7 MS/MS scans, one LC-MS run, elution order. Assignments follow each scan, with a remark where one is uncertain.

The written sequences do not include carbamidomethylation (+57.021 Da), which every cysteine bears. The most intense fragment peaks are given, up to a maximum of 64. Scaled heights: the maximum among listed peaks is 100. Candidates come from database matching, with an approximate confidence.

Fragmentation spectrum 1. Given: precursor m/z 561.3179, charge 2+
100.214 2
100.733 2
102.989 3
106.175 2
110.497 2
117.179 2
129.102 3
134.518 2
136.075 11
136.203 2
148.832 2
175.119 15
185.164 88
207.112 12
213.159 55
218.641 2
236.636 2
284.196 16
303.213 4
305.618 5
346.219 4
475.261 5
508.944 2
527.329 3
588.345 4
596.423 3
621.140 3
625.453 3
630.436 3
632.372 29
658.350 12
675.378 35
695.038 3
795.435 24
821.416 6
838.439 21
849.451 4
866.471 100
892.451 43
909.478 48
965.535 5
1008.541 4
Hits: {"IVAYSIEK[Carbamyl]R": 0.90}
Modifications: carbamylation on K8
Mass error: -2.5 ppm
Share of listed intensity explained: 62%
Source protein: Titin (Ttn, A2ASS6)
Matched peaks:
100.214 2 n/a
100.733 2 n/a
102.989 3 n/a
106.175 2 n/a
110.497 2 n/a
117.179 2 n/a
129.102 3 n/a
134.518 2 n/a
136.075 11 imm. Y
136.203 2 n/a
148.832 2 n/a
175.119 15 y_1
185.164 88 a_2
207.112 12 n/a
213.159 55 b_2
218.641 2 n/a
236.636 2 n/a
284.196 16 b_3
303.213 4 n/a
305.618 5 n/a
346.219 4 y_2
475.261 5 y_3
508.944 2 n/a
527.329 3 n/a
588.345 4 y_4
596.423 3 n/a
621.140 3 n/a
625.453 3 n/a
630.436 3 n/a
632.372 29 n/a
658.350 12 y_5-NH3
675.378 35 y_5
695.038 3 n/a
795.435 24 n/a
821.416 6 y_6-NH3
838.439 21 y_6
849.451 4 n/a
866.471 100 n/a
892.451 43 y_7-NH3
909.478 48 y_7
965.535 5 n/a
1008.541 4 y_8

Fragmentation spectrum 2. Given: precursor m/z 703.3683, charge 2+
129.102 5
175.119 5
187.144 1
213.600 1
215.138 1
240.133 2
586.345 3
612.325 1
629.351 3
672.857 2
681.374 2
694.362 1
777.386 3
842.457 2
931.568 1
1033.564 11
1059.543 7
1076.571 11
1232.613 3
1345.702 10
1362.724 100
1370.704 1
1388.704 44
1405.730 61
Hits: {"ITDQYRPK[Carbamyl]WR": 0.30, "none of these": 0.70}
Matched peaks:
129.102 5 n/a
175.119 5 y_1
187.144 1 a_2
213.600 1 n/a
215.138 1 b_2
240.133 2 n/a
586.345 3 n/a
612.325 1 y_4-NH3
629.351 3 y_4
672.857 2 n/a
681.374 2 n/a
694.362 1 p-H2O++
777.386 3 b_6
842.457 2 n/a
931.568 1 n/a
1033.564 11 n/a
1059.543 7 y_7-NH3
1076.571 11 y_7
1232.613 3 n/a
1345.702 10 n/a
1362.724 100 n/a
1370.704 1 n/a
1388.704 44 n/a
1405.730 61 p

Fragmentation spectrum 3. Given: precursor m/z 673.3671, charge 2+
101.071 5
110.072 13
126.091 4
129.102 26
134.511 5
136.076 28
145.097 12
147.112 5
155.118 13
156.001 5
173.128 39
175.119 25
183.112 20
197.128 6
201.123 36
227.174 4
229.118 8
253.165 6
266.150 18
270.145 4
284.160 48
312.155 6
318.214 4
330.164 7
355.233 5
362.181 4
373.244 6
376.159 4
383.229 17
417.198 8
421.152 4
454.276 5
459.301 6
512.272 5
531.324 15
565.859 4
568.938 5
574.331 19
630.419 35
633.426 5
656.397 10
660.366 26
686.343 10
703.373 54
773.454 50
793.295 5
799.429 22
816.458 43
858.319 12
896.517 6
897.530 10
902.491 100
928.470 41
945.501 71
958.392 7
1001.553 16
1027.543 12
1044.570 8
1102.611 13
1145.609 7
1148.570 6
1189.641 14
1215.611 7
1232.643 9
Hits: {"ISTVELEDLK[Carbamyl]R": 0.90}
Modifications: carbamylation on K10
Mass error: -3.9 ppm
Share of listed intensity explained: 50%
Source protein: Asporin (Aspn, Q99MQ4)
Matched peaks:
101.071 5 n/a
110.072 13 n/a
126.091 4 n/a
129.102 26 n/a
134.511 5 n/a
136.076 28 n/a
145.097 12 n/a
147.112 5 n/a
155.118 13 n/a
156.001 5 n/a
173.128 39 a_2
175.119 25 y_1
183.112 20 b_2-H2O
197.128 6 n/a
201.123 36 b_2
227.174 4 n/a
229.118 8 internal VE
253.165 6 n/a
266.150 18 n/a
270.145 4 n/a
284.160 48 b_3-H2O
312.155 6 internal TVE-H2O
318.214 4 n/a
330.164 7 internal TVE
355.233 5 n/a
362.181 4 n/a
373.244 6 n/a
376.159 4 n/a
383.229 17 b_4-H2O
417.198 8 internal STVE
421.152 4 n/a
454.276 5 n/a
459.301 6 y_3
512.272 5 b_5-H2O
531.324 15 n/a
565.859 4 n/a
568.938 5 n/a
574.331 19 y_4
630.419 35 n/a
633.426 5 n/a
656.397 10 n/a
660.366 26 n/a
686.343 10 y_5-NH3
703.373 54 y_5
773.454 50 n/a
793.295 5 n/a
799.429 22 y_6-NH3
816.458 43 y_6
858.319 12 n/a
896.517 6 n/a
897.530 10 n/a
902.491 100 n/a
928.470 41 y_7-NH3
945.501 71 y_7
958.392 7 n/a
1001.553 16 n/a
1027.543 12 y_8-NH3
1044.570 8 y_8
1102.611 13 n/a
1145.609 7 y_9
1148.570 6 n/a
1189.641 14 n/a
1215.611 7 y_10-NH3
1232.643 9 y_10

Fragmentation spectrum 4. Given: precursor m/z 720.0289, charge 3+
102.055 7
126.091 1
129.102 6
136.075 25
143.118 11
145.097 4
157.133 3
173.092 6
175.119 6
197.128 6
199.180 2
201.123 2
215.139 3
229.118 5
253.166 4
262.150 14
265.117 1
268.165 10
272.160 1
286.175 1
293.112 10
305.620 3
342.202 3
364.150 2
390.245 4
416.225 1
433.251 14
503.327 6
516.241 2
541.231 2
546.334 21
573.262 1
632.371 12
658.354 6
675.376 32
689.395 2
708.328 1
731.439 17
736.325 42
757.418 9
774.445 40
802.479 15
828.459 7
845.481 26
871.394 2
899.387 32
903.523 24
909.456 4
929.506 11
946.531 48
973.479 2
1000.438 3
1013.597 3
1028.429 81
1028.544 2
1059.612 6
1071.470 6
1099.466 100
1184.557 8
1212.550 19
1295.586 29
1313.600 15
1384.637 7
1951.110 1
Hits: {"RTEEGYYEAITAVELK[Carbamyl]SR": 0.90}
Modifications: carbamylation on K16
Mass error: -2.5 ppm
Share of listed intensity explained: 85%
Source protein: Titin (Ttn, A2ASS6)
Matched peaks:
102.055 7 imm. E
126.091 1 n/a
129.102 6 n/a
136.075 25 imm. Y
143.118 11 n/a
145.097 4 internal TA-CO
157.133 3 n/a
173.092 6 internal TA
175.119 6 y_1
197.128 6 internal IT-H2O
199.180 2 n/a
201.123 2 internal VE-CO
215.139 3 internal IT
229.118 5 internal VE
253.166 4 n/a
262.150 14 y_2
265.117 1 internal YE-CO
268.165 10 internal AIT-H2O
272.160 1 internal TAV
286.175 1 internal AIT
293.112 10 internal YE
305.620 3 n/a
342.202 3 internal VEL
364.150 2 internal YEA
390.245 4 n/a
416.225 1 y_3-NH3
433.251 14 y_3
503.327 6 n/a
516.241 2 b_4
541.231 2 b_9-H2O++
546.334 21 y_4
573.262 1 b_5
632.371 12 n/a
658.354 6 y_5-NH3
675.376 32 y_5
689.395 2 n/a
708.328 1 a_6
731.439 17 n/a
736.325 42 b_6
757.418 9 y_6-NH3
774.445 40 y_6
802.479 15 n/a
828.459 7 y_7-NH3
845.481 26 y_7
871.394 2 a_7
899.387 32 b_7
903.523 24 n/a
909.456 4 n/a
929.506 11 y_8-NH3
946.531 48 y_8
973.479 2 n/a
1000.438 3 a_8
1013.597 3 n/a
1028.429 81 b_8
1028.544 2 n/a
1059.612 6 y_9
1071.470 6 a_9
1099.466 100 b_9
1184.557 8 a_10
1212.550 19 b_10
1295.586 29 b_11-H2O
1313.600 15 b_11
1384.637 7 b_12
1951.110 1 n/a

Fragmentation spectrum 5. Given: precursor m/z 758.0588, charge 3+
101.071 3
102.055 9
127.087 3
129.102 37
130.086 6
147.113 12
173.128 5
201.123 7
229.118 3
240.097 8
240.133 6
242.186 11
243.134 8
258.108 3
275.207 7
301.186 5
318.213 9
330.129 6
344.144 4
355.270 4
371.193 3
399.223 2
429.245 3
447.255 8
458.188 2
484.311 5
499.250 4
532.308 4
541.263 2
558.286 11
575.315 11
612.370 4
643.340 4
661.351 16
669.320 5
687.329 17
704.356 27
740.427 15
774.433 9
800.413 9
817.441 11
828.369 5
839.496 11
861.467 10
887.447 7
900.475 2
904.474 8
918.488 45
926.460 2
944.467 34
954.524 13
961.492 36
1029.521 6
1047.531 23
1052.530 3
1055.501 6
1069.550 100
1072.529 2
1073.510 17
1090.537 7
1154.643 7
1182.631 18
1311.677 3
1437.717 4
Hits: {"IKLEQQVDDLEGSLEQEK[Carbamyl]K": 0.90}
Modifications: carbamylation on K18
Mass error: -2.1 ppm
Share of listed intensity explained: 77%
Matched peaks:
101.071 3 imm. Q
102.055 9 imm. E
127.087 3 n/a
129.102 37 y_1-H2O
130.086 6 y_1-NH3
147.113 12 y_1
173.128 5 internal SL-CO
201.123 7 internal SL
229.118 3 internal DL
240.097 8 internal EQ-H2O
240.133 6 n/a
242.186 11 b_2
243.134 8 internal LE
258.108 3 internal EQ
275.207 7 n/a
301.186 5 y_2-NH3
318.213 9 y_2
330.129 6 internal VDD
344.144 4 internal DDL
355.270 4 b_3
371.193 3 internal LEQ
399.223 2 n/a
429.245 3 y_3-H2O
447.255 8 y_3
458.188 2 internal QVDD
484.311 5 b_4
499.250 4 internal LEQQ
532.308 4 n/a
541.263 2 n/a
558.286 11 y_4-NH3
575.315 11 y_4
612.370 4 b_5
643.340 4 n/a
661.351 16 n/a
669.320 5 n/a
687.329 17 y_5-NH3
704.356 27 y_5
740.427 15 b_6
774.433 9 n/a
800.413 9 y_6-NH3
817.441 11 y_6
828.369 5 n/a
839.496 11 b_7
861.467 10 n/a
887.447 7 y_7-NH3
900.475 2 n/a
904.474 8 y_7
918.488 45 n/a
926.460 2 n/a
944.467 34 y_8-NH3
954.524 13 b_8
961.492 36 y_8
1029.521 6 n/a
1047.531 23 n/a
1052.530 3 b_9-NH3
1055.501 6 n/a
1069.550 100 b_9
1072.529 2 y_9-H2O
1073.510 17 y_9-NH3
1090.537 7 y_9
1154.643 7 a_10
1182.631 18 b_10
1311.677 3 b_11
1437.717 4 b_13-H2O

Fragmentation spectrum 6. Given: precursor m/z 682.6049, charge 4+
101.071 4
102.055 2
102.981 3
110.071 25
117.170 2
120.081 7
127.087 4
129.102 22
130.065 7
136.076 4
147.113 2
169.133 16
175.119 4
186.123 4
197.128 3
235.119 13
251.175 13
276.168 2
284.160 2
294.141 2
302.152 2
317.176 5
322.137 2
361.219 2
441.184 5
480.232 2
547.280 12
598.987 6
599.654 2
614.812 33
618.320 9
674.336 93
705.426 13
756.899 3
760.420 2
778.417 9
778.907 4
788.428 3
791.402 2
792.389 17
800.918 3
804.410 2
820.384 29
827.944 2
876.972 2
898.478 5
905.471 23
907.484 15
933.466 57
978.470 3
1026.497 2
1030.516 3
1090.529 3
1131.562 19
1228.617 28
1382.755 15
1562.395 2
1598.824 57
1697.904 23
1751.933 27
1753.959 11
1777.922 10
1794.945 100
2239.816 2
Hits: no confident match

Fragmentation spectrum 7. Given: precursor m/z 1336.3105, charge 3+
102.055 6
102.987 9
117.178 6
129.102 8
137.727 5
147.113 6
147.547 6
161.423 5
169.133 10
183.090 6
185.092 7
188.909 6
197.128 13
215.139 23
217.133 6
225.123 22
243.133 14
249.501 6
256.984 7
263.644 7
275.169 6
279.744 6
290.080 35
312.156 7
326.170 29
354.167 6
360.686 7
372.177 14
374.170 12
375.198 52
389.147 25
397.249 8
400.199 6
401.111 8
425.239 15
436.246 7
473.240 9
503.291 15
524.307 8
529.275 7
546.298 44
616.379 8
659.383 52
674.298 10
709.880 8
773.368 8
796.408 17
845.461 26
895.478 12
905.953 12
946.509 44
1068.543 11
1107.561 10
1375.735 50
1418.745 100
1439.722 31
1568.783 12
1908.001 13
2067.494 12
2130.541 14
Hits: {"ELEPVEVVKDSDVELECEVMGTTPFEVTWLK[Carbamyl]NNK": 0.40, "none of these": 0.60}
Matched peaks:
102.055 6 a_1
102.987 9 n/a
117.178 6 n/a
129.102 8 y_1-H2O
137.727 5 n/a
147.113 6 y_1
147.547 6 n/a
161.423 5 n/a
169.133 10 internal PV-CO
183.090 6 n/a
185.092 7 n/a
188.909 6 n/a
197.128 13 internal PV
215.139 23 a_2
217.133 6 n/a
225.123 22 b_2-H2O
243.133 14 b_2
249.501 6 n/a
256.984 7 n/a
263.644 7 n/a
275.169 6 n/a
279.744 6 n/a
290.080 35 internal EC
312.156 7 n/a
326.170 29 internal EPV
354.167 6 b_3-H2O
360.686 7 n/a
372.177 14 b_3
374.170 12 internal PFE
375.198 52 y_3
389.147 25 internal CEV
397.249 8 n/a
400.199 6 n/a
401.111 8 n/a
425.239 15 internal PVEV
436.246 7 n/a
473.240 9 internal PFEV
503.291 15 n/a
524.307 8 internal PVEVV
529.275 7 y_4-NH3
546.298 44 y_4
616.379 8 n/a
659.383 52 y_5
674.298 10 n/a
709.880 8 y_11++
773.368 8 n/a
796.408 17 b_7
845.461 26 y_6
895.478 12 b_8
905.953 12 b_16++
946.509 44 y_7
1068.543 11 n/a
1107.561 10 n/a
1375.735 50 n/a
1418.745 100 y_11
1439.722 31 b_13
1568.783 12 b_14
1908.001 13 n/a
2067.494 12 n/a
2130.541 14 n/a

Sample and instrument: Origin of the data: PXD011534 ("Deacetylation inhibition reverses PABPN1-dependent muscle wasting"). The sample material stems from Mus musculus. The study asks how reduced PABPN1 levels cause muscle wasting by comparing proteome and acetylome of mouse muscles expressing shRNA against PABPN1 with control muscles. Acetylated peptides were enriched with anti-acetyl-lysine beads and analysed alongside total proteomes. Muscle protein reduced (DTT), alkylated (IAA), trypsin-digested; acetyl-lysine peptides enriched with PTMScan immunoaffinity beads, C18 cleanup; one-hour gradient on Q Exactive HF, technical duplicates. Digested with trypsin.